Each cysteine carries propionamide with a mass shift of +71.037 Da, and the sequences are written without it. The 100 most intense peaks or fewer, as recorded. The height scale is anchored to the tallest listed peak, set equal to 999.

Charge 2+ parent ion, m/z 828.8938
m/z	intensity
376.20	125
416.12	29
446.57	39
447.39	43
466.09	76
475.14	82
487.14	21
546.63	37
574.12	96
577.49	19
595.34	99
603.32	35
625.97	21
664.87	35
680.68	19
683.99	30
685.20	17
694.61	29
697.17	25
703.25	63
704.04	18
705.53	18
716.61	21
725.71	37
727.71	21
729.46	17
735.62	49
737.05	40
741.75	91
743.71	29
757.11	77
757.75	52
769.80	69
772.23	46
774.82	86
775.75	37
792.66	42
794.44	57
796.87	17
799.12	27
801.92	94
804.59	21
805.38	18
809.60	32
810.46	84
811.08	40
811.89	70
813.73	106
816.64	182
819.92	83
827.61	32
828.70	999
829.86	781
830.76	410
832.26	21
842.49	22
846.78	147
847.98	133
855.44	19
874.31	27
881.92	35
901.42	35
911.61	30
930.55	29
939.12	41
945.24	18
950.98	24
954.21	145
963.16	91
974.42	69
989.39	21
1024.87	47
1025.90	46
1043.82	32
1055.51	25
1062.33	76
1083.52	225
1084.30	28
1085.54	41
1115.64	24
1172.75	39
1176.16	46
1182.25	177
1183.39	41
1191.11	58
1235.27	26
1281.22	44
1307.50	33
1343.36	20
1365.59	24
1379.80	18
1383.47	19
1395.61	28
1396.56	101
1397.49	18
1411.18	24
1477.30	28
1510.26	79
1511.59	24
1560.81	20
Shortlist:
1. PYDVVEEMVEGYVK (secure)
Calculated monoisotopic mass: 1655.7753 Da; Mass error: -1.3 ppm; Share of listed intensity explained: 22%; Bond coverage: 9 of 13; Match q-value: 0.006; Source protein: Dihydroxyacetone kinase subunit DhaK (CPZ25_014550, A0A4P9CD33); Neutral mass: 1655.773 Da; Order not fixed by the main ion series: P1-Y2, G11-K14
Fragment assignments:
| m/z | ion |
|---|---|
| 376.20 | b3 |
| 466.09 | y4 |
| 475.14 | b4 |
| 574.12 | b5 |
| 595.34 | y5 |
| 703.25 | b6 |
| 819.92 | parent-H2O++ |
| 832.26 | b7 |
| 945.24 | b8-H2O |
| 954.21 | y8 |
| 963.16 | b8 |
| 1062.33 | b9 |
| 1083.52 | y9 |
| 1182.25 | y10 |
| 1183.39 | y10 iso1 |
| 1396.56 | y12 |
| 1397.49 | y12 iso1 |

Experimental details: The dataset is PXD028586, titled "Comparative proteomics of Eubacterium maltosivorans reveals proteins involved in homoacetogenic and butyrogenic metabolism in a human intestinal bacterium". Sample source (organism): Eubacterium maltosivorans. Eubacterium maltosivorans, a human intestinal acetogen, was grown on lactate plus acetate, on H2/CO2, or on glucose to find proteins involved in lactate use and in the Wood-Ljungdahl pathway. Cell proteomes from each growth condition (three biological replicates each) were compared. Sample conditions: material: cells; time: late exponential phase. Digestion of the proteins employed trypsin. Mass spectrometer LTQ Orbitrap, fragmentation CID. Expect fragment mass errors of up to 0.5 m/z.